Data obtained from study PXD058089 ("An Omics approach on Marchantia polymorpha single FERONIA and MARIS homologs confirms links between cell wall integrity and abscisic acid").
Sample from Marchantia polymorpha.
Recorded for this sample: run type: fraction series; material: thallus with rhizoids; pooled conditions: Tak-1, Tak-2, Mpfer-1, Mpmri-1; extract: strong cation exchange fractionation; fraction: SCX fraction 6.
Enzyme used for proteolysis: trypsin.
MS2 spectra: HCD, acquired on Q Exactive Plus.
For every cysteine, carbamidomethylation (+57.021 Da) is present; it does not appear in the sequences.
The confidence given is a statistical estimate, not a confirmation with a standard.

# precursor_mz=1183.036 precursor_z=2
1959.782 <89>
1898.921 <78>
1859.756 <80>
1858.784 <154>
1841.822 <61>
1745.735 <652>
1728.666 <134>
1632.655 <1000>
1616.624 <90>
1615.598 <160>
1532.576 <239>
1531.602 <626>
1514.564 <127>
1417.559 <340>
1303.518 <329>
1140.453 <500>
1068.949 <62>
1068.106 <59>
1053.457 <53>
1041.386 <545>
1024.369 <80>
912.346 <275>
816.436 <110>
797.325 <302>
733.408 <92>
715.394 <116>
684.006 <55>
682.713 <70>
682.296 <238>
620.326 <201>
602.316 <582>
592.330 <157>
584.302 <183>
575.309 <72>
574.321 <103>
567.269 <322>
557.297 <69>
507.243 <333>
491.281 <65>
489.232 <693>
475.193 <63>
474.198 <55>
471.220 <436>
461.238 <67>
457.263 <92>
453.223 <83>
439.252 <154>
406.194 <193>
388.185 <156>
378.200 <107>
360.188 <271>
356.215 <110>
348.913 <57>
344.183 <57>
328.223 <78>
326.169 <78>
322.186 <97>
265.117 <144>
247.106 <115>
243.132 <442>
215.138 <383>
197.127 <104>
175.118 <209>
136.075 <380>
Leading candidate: EIYTLLTNNYVEDDDNMFR
Confidence: 0.99
Could also be: nothing close
Modifications: none
Chemical formula: C103H153N25O37S
Theoretical neutral mass: 2364.0580 Da
Share of listed intensity explained: 75%
Cleavages seen: 17 of 18
From protein: Glycylpeptide N-tetradecanoyltransferase (AXG93_1774s1220, A0A176W3D7)
Residues: 224-242
Precursor neutral mass: 2364.057 Da
Peak identities: [(1632.655, "y13"), (489.232, "b4-H2O"), (1745.735, "y14"), (1531.602, "y12"), (602.316, "b5-H2O"), (1041.386, "y8"), (1140.453, "y9"), (243.132, "b2"), (215.138, "a2"), (136.075, "imm. Y"), (1417.559, "y11"), (507.243, "b4"), (1303.518, "y10"), (567.269, "y4"), (797.325, "y6"), (912.346, "y7"), (682.296, "y5"), (175.118, "y1"), (620.326, "b5"), (406.194, "b3"), (592.330, "a5"), (388.185, "b3-H2O"), (265.117, "int YT"), (1514.564, "y12-NH3"), (715.394, "b6-H2O"), (247.106, "int YT-H2O"), (816.436, "b7-H2O"), (378.200, "a3"), (322.186, "y2"), (733.408, "b6"), (453.223, "y3"), (1024.369, "y8-NH3"), (328.223, "int TLL"), (491.281, "int IYTL"), (1053.457, "y17-NH3 2+")]